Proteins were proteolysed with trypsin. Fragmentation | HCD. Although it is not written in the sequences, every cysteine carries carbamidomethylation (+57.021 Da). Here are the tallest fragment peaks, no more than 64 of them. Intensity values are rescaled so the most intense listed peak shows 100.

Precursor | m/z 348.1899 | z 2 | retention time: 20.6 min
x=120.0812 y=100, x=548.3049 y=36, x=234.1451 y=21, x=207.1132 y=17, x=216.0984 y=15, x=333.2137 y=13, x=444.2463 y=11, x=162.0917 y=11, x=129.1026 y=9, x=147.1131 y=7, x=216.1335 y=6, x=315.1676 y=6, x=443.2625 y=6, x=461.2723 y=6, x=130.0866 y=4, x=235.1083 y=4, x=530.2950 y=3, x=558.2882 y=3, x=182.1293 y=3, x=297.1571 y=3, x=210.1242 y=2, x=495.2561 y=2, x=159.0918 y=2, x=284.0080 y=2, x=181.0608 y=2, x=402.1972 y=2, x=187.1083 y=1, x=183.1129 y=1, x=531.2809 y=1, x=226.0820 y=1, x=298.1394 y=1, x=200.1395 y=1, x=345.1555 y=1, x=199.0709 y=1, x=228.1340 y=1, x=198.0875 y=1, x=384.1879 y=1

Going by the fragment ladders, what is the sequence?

A neutral mass of 694.365 Da follows from the precursor at m/z 348.1899 with charge 2+.

y ladder, starting at 19.018 for water plus a proton, read from the C-terminus:
y1 147.1131: +128.0953 = K
y2 234.1451: +87.0320 = S
y3 333.2137: +99.0686 = V
y4 461.2723: +128.0586 = Q
y5 548.3049: +87.0326 = S
From the final y ion to the whole peptide (MH+): 147.07 = F

The spectrum is assigned to FSQVSK, calculated mass 694.365 Da.

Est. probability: 99%
Fragment matches:
m/z 120.0812: immonium F
m/z 129.1026: y1-H2O
m/z 130.0866: y1-NH3
m/z 147.1131: y1
m/z 187.1083: internal VS
m/z 198.0875: internal SQ-H2O
m/z 200.1395: internal QV-CO
m/z 207.1132: a2
m/z 216.0984: internal SQ
m/z 216.1335: y2-H2O
m/z 228.1340: internal QV
m/z 234.1451: y2
m/z 235.1083: b2
m/z 297.1571: internal SQV-H2O
m/z 315.1676: internal SQV
m/z 333.2137: y3
m/z 345.1555: b3-H2O
m/z 402.1972: internal SQVS
m/z 443.2625: y4-H2O
m/z 444.2463: y4-NH3
m/z 461.2723: y4
m/z 530.2950: y5-H2O
m/z 531.2809: y5-NH3
m/z 548.3049: y5